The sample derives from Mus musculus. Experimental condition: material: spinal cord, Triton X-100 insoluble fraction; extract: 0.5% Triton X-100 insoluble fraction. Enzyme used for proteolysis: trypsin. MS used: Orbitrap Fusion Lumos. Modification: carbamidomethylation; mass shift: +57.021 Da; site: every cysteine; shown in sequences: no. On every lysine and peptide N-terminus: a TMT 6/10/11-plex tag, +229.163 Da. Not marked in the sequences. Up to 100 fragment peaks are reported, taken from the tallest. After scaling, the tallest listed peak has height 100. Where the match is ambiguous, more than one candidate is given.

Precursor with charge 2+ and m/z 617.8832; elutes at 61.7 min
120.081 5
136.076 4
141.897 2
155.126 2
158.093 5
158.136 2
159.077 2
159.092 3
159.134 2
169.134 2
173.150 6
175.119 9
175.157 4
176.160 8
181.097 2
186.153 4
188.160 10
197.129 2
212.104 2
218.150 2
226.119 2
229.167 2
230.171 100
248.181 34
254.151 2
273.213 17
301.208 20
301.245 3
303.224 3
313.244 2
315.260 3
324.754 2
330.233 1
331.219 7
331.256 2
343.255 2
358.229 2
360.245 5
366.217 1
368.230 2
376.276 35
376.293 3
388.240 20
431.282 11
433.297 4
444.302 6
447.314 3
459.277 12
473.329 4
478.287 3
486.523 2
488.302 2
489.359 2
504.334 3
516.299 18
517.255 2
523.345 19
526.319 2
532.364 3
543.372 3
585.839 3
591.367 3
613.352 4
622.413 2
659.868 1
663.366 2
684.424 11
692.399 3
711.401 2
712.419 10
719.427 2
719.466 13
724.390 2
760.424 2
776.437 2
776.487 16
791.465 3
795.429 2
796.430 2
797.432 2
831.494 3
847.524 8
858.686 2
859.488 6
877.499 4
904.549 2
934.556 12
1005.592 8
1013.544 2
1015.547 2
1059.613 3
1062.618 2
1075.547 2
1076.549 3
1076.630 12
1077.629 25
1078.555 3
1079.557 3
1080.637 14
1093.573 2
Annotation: 376.28 y1 +K, 523.35 y2 +F, 622.41 y3 +V, 719.47 y4 +P, 776.49 y5 +G, 847.52 y6 +A, 934.56 y7 +S, 301.21 b1 +A, 388.24 b2 +S, 459.28 b3 +A, 516.30 b4 +G, 613.35 b5 +P, 712.42 b6 +V, 859.49 b7 +F, 273.21 a1, 360.25 a2, 431.28 a3, 488.30 a4, 684.42 a6, 831.49 a7, 226.12 internal AGP, 254.15 internal GPV, 120.08 F immonium, 230.17 intact tag
Top candidate: ASAGPVFK (confidence 0.99)
PTMs: only the fixed ones
Monoisotopic mass: 1233.7487 Da
Cleavages seen: 7 of 7
Protein match: Cold shock domain-containing protein C2 (Csdc2, Q91YQ3)
Position in protein: 64-71
Protein's organism: Mus musculus
Neutral mass: 1233.752 Da
Order not shown by the fragments: none